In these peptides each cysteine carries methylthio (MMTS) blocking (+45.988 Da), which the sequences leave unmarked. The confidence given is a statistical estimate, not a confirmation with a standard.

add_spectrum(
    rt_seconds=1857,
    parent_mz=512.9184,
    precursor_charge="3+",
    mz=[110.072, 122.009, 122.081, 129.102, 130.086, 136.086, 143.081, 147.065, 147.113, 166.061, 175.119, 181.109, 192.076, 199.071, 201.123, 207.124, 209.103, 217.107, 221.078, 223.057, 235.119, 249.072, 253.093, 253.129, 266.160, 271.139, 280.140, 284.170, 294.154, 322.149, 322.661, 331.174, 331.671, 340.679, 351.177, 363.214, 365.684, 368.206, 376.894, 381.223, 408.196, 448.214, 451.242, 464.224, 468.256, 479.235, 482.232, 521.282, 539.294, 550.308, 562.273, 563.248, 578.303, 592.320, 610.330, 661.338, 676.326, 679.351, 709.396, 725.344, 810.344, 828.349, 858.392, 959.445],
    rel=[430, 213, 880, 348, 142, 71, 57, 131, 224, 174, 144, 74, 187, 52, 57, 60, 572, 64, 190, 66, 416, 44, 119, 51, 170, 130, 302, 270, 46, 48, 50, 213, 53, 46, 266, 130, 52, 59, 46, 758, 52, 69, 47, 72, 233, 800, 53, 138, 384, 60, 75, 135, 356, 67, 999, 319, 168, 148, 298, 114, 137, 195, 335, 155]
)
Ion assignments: 147.113 y1, 284.170 y2, 381.223 y3, 468.256 y4, 539.294 y5, 610.330 y6, 709.396 y7, 858.392 y8, 959.445 y9, 209.103 b2, 280.140 b3, 351.177 b4, 479.235 b5, 578.303 b6, 679.351 b7, 828.349 b8, 129.102 y1-H2O, 130.086 y1-NH3, 266.160 y2-H2O, 363.214 y3-H2O, 521.282 y5-H2O, 592.320 y6-H2O, 661.338 b7-H2O, 331.174 b7-H2O(2+), 810.344 b8-H2O, 181.109 a2, 451.242 a5, 550.308 a6, 143.081 AA internal, 201.123 VT internal, 207.124 PH-CO internal, 221.078 CV-CO internal, 235.119 PH internal, 249.072 CV internal, 271.139 AAQ internal, 322.149 SPH internal, 408.196 HAAQ internal, 110.072 imm H
Sequences that fit:
  AHAAQVTCVAASPHK (near certain)
Modified residues: only the fixed ones; Elemental formula: C64H105N21O19S2; Mass error: -0.2 ppm; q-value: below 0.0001; Protein: Methylosome protein WDR77 (WDR77, Q9BQA1); Residues: 165-179; Measured neutral mass: 1535.733 Da; Stretches of unproven order: A1-H2

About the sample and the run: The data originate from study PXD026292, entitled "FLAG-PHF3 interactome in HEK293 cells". Derived from Homo sapiens. The study identifies PHF3 as a reader of the phosphorylated RNA polymerase II C-terminal domain and a regulator of transcription and mRNA stability. This dataset maps the PHF3 interactome: FLAG-tagged PHF3 was transiently expressed in HEK293T cells and immunoprecipitated with anti-FLAG beads, with empty-vector immunoprecipitations as controls, across several independent experiments. Sample details: strain: HEK293T; material: cells (anti-FLAG immunoprecipitate); treatment: empty vector control; time: 48 h after transfection; extract: glycine eluate, trypsin digest. Enzyme used for proteolysis: trypsin. The fragmentation method was HCD, and the measurements were made on Q Exactive.